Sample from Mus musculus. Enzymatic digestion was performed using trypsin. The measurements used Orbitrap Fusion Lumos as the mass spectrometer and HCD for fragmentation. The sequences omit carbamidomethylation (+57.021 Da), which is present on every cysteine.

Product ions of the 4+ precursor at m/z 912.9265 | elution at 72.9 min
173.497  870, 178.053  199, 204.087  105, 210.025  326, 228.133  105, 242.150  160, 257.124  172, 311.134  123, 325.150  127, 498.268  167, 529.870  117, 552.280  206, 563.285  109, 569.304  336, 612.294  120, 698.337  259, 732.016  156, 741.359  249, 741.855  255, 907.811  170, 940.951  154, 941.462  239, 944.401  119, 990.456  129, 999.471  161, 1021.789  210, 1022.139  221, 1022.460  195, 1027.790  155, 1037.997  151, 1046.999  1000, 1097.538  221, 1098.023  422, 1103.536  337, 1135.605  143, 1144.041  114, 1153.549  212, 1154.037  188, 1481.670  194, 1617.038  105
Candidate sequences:
* AAVQQAPDESQMAQTPDGTQLPSGHPSPATSQGSGSK	0.90
Mods: none
Precursor mass error: +0.3 ppm
Explained intensity: 46%
Source protein: 5-aminolevulinate synthase, non-specific, mitochondrial (Alas1, Q8VC19)
Species: Mus musculus
Neutral mass: 3647.677 Da
Order not shown by the fragments: A1-V3, P7-Q14, P16-D17, G18-L21, P22-H25, P26-S31, Q32-K37
Peak assignments: 1046.999 y22^2, 1103.536 y12, 569.304 b6, 698.337 y22^3, 741.855 y16^2 M+1, 741.359 y16^2, 1097.538 y23^2, 552.280 y12^2, 257.124 internal-QQ, 498.268 b5, 242.150 b3, 732.016 y23^3, 940.951 y20^2, 1037.997 y22-H2O^2, 612.294 y13-NH3^2, 563.285 y6, 228.133 internal-VQ